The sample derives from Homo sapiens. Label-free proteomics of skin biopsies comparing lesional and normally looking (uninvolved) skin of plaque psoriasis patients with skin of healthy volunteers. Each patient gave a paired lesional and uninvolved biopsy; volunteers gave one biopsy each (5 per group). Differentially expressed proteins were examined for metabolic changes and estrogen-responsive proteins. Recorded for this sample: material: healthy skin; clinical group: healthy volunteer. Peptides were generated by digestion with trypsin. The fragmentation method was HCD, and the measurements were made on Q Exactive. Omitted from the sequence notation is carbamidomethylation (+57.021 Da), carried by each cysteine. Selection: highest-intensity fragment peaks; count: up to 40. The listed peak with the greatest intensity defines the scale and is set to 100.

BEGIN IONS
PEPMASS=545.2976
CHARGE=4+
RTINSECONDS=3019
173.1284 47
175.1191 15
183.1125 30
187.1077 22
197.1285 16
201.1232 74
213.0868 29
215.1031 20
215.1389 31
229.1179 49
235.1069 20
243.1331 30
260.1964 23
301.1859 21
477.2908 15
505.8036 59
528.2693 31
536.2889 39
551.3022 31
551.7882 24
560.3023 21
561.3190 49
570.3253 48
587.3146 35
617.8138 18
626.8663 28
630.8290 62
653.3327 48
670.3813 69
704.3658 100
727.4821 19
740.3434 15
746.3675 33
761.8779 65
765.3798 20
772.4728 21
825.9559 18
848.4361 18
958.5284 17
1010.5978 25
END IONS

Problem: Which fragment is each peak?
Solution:
a2: 187.1077
b2: 215.1031
y3: 301.1859
y9++: 477.2908
y10++: 505.8036
b5: 528.2693
y11-H2O++: 561.3190
y11++: 570.3253
y12++: 626.8663
y13++: 670.3813
y7: 727.4821
b7: 740.3434
y16++: 825.9559
y10: 1010.5978

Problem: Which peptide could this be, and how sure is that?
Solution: VDIEAPDVSLEGPEGKLKGPK
Confidence in the match: 99%
Other contenders: -